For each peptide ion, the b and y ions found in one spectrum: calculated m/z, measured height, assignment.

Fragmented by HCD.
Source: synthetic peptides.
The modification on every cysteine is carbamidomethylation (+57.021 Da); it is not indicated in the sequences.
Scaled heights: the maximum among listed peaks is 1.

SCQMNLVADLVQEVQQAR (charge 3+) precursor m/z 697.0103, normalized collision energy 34
• 175.119[0.227] = y1
• 246.156[0.120] = y2
• 248.070[0.057] = b2
• 251.640[0.018] = y4²⁺
• 301.174[0.018] = y5²⁺
• 374.215[0.130] = y3
• 376.129[0.111] = b3
• 502.273[0.277] = y4
• 507.169[0.047] = b4
• 601.342[0.409] = y5
• 621.212[0.112] = b5
• 730.384[0.471] = y6
• 734.296[0.392] = b6
• 833.364[0.117] = b7
• 858.443[1.000] = y7
• 904.402[0.032] = b8
• 957.511[0.273] = y8
• 1019.428[0.139] = b9
• 1070.595[0.052] = y9
• 1132.513[0.036] = b10
• 1185.622[0.074] = y10
• 1256.659[0.141] = y11
• 1355.728[0.026] = y12

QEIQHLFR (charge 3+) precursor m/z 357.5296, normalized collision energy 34
• 175.119[1.000] = y1
• 258.108[0.023] = b2
• 286.669[0.296] = y4²⁺
• 322.187[0.709] = y2
• 435.271[0.924] = y3
• 572.330[0.537] = y4
• 700.389[0.164] = y5

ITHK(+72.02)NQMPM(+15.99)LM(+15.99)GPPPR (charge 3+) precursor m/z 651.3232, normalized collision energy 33
• 175.119[1.000] = y1
• 215.139[0.285] = b2
• 272.172[0.435] = y2
• 352.198[0.115] = b3
• 369.224[0.223] = y3
• 397.711[0.180] = b6²⁺
• 466.277[0.280] = y4
• 514.257[0.284] = y9²⁺
• 523.299[0.957] = y5
• 552.314[0.109] = b4
• 643.806[0.120] = y11²⁺
• 666.357[0.274] = b5
• 670.334[0.272] = y6
• 783.418[0.142] = y7
• 794.416[0.553] = b6
• 925.456[0.274] = b7
• 1027.506[0.259] = y9

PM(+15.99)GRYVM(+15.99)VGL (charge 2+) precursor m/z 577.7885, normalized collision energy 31
• 132.102[0.080] = y1
• 189.123[0.180] = y2
• 245.095[0.050] = b2
• 288.192[0.040] = y3
• 360.679[0.120] = b6²⁺
• 434.196[1.000] = b7²⁺
• 435.227[0.030] = y4
• 458.218[0.020] = b4
• 483.730[0.160] = b8²⁺
• 512.241[0.130] = b9²⁺
• 621.281[0.030] = b5
• 720.350[0.110] = b6
• 867.385[0.210] = b7
• 910.482[0.080] = y8
• 966.454[0.040] = b8
• 1023.475[0.050] = b9
• 1057.517[0.060] = y9

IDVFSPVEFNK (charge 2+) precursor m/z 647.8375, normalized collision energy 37
• 147.113[0.100] = y1
• 229.118[1.000] = b2
• 261.156[0.250] = y2
• 328.187[0.230] = b3
• 367.198[0.110] = y6²⁺
• 408.224[0.390] = y3
• 475.255[0.020] = b4
• 537.267[0.330] = y4
• 636.335[0.060] = y5
• 659.340[0.020] = b6
• 733.388[0.650] = y6
• 820.420[0.440] = y7
• 967.488[0.280] = y8
• 1066.557[0.100] = y9
• 1181.584[0.100] = y10

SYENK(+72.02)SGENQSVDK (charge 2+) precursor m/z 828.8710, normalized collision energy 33
• 147.113[0.126] = y1
• 251.103[0.305] = b2
• 262.140[0.297] = y2
• 361.208[0.090] = y3
• 380.145[0.118] = b3
• 448.240[0.246] = y4
• 494.188[0.086] = b4
• 576.299[0.080] = y5
• 582.281[0.039] = y10²⁺
• 639.302[0.026] = y11²⁺
• 690.342[0.184] = y6
• 694.304[0.144] = b5
• 781.336[0.013] = b6
• 819.384[0.097] = y7
• 876.406[0.496] = y8
• 963.438[1.000] = y9
• 967.400[0.015] = b8
• 1163.554[0.239] = y10
• 1209.502[0.011] = b10
• 1277.597[0.217] = y11
• 1406.639[0.114] = y12

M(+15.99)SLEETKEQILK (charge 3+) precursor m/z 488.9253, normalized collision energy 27
• 147.113[0.280] = y1
• 235.075[0.170] = b2
• 260.197[0.150] = y2
• 348.159[0.080] = b3
• 373.281[0.060] = y3
• 379.742[0.080] = y6²⁺
• 430.266[0.690] = y7²⁺
• 494.787[0.370] = y8²⁺
• 501.340[0.080] = y4
• 546.747[0.050] = b9²⁺
• 559.309[1.000] = y9²⁺
• 603.290[0.020] = b10²⁺
• 606.244[0.030] = b5
• 615.851[0.670] = y10²⁺
• 630.382[0.220] = y5
• 659.367[0.680] = y11²⁺
• 758.477[0.060] = y6
• 859.525[0.050] = y7
• 988.567[0.040] = y8
• 1092.488[0.020] = b9
• 1117.610[0.020] = y9

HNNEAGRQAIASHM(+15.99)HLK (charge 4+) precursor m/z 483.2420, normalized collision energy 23
• 147.113[0.273] = y1
• 252.109[0.091] = b2
• 260.197[0.091] = y2
• 341.179[0.212] = y5²⁺
• 384.695[0.091] = y6²⁺
• 390.181[0.151] = b7²⁺
• 397.256[0.061] = y3
• 420.213[0.061] = y7²⁺
• 454.210[0.061] = b8²⁺
• 462.892[0.242] = b13³⁺
• 489.729[0.424] = b9²⁺
• 495.195[0.273] = b4
• 511.904[0.151] = b14³⁺
• 544.291[0.242] = y4
• 546.271[0.303] = b10²⁺
• 557.590[0.576] = b15³⁺
• 560.286[0.273] = y15³⁺
• 576.303[0.061] = y10²⁺
• 581.789[0.364] = b11²⁺
• 595.285[0.879] = b16³⁺
• 598.301[1.000] = y16³⁺
• 625.305[0.242] = b12²⁺
• 681.350[0.061] = y5
• 767.352[0.061] = b14²⁺

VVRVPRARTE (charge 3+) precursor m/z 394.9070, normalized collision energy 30
• 354.237[1.000] = b6²⁺
• 355.245[0.500] = b3
• 414.738[1.000] = y7²⁺
• 454.314[0.500] = b4
• 476.246[1.000] = y4

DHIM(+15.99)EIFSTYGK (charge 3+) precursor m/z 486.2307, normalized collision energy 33
• 127.050[0.014] = b2²⁺
• 147.113[0.164] = y1
• 204.134[0.427] = y2
• 253.093[0.433] = b2
• 257.110[0.067] = b4²⁺
• 321.631[0.078] = b5²⁺
• 351.676[0.016] = y6²⁺
• 366.177[0.488] = b3
• 367.198[0.433] = y3
• 468.245[0.285] = y4
• 513.213[0.576] = b4
• 555.277[0.640] = y5
• 642.255[1.000] = b5
• 702.346[0.686] = y6
• 755.339[0.151] = b6
• 815.430[0.020] = y7
• 902.408[0.016] = b7

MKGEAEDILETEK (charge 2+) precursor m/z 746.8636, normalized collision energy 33
• 147.113[0.220] = y1
• 260.143[0.213] = b2
• 276.155[0.087] = y2
• 317.164[0.072] = b3
• 377.203[0.257] = y3
• 437.702[0.017] = b8²⁺
• 446.207[0.060] = b4
• 506.246[0.197] = y4
• 517.244[0.030] = b5
• 619.330[0.227] = y5
• 646.286[0.027] = b6
• 681.343[0.402] = y12²⁺
• 732.414[0.124] = y6
• 761.313[0.056] = b7
• 847.441[0.138] = y7
• 874.398[0.078] = b8
• 976.483[0.168] = y8
• 987.482[0.050] = b9
• 1047.520[0.286] = y9
• 1116.524[0.055] = b10
• 1176.563[0.090] = y10
• 1217.572[0.052] = b11
• 1233.584[1.000] = y11
• 1361.679[0.085] = y12

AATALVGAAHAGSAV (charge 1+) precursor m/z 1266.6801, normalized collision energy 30
• 315.166[0.200] = b4
• 428.250[0.300] = b5
• 527.319[0.110] = b6
• 541.273[1.000] = y6
• 584.340[0.150] = b7
• 612.310[0.410] = y7
• 655.377[0.300] = b8
• 683.347[0.130] = y8
• 726.414[0.290] = b9
• 740.369[0.630] = y9
• 839.437[0.200] = y10
• 863.473[0.640] = b10
• 952.521[0.150] = y11
• 1023.558[0.060] = y12
• 1078.564[0.540] = b13

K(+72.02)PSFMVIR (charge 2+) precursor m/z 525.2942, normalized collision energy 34
• 175.119[1.000] = y1
• 288.203[0.169] = y2
• 298.176[0.424] = b2
• 532.277[0.612] = b4
• 663.317[0.395] = b5
• 752.412[0.506] = y6

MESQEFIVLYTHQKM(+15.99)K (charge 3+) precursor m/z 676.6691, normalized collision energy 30
• 147.113[0.100] = y1
• 261.090[1.000] = b2
• 294.148[0.210] = y2
• 348.122[0.170] = b3
• 422.243[0.130] = y3
• 476.239[0.100] = y7²⁺
• 532.781[0.160] = y8²⁺
• 550.302[0.220] = y4
• 582.316[0.240] = y9²⁺
• 638.858[0.200] = y10²⁺
• 687.361[0.270] = y5
• 712.392[0.330] = y11²⁺
• 776.913[0.430] = y12²⁺
• 788.408[0.340] = y6
• 840.943[0.130] = y13²⁺
• 884.459[0.810] = y14²⁺
• 948.980[0.330] = y15²⁺
• 951.472[0.490] = y7
• 1064.556[0.530] = y8
• 1163.624[0.450] = y9
• 1276.708[0.170] = y10
• 1423.777[0.030] = y11